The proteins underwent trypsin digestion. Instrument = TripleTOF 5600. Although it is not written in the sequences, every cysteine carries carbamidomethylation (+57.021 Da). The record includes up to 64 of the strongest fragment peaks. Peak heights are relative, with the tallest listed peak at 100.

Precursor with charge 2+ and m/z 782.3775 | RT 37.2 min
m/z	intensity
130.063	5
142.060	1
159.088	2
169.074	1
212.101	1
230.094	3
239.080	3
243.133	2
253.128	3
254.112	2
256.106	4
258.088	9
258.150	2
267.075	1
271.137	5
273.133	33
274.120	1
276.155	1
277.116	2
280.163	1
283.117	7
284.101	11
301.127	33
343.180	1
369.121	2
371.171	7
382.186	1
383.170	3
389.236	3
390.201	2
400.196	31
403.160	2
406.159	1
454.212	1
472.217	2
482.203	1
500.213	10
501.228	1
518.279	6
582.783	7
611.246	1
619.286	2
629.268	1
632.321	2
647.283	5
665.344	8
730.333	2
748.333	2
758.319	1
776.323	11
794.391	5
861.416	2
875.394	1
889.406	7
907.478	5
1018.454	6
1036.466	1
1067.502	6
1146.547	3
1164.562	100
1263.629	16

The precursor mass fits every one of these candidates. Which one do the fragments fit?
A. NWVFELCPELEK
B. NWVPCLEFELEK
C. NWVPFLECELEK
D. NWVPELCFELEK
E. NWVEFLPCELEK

Choice B (NWVPCLEFELEK). Looking at matched b and y ions, we get 9 for A, 13 for B, 10 for C, 11 for D and 9 for E.

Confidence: firm
What each peak is: 1164.562: y9, 301.127: b2, 273.133: a2, 400.196: b3, 1263.629: y10, 776.323: internal PCLEFE, 284.101: b2-NH3, 500.213: internal PCLE, 258.088: internal PC, 665.344: y5, 371.171: internal PCL, 283.117: b2-H2O, 582.783: y9++, 1067.502: y8, 518.279: y4, 647.283: internal PCLEF, 907.478: y7, 794.391: y6, 383.170: b3-NH3, 1146.547: y9-H2O, 230.094: internal PC-CO, 389.236: y3, 403.160: internal CLE, 632.321: y10++, 277.116: internal EF, 390.201: internal LEF, 243.133: internal LE, 258.150: y2-H2O, 382.186: b3-H2O, 274.120: internal CL, 276.155: y2, 406.159: internal EFE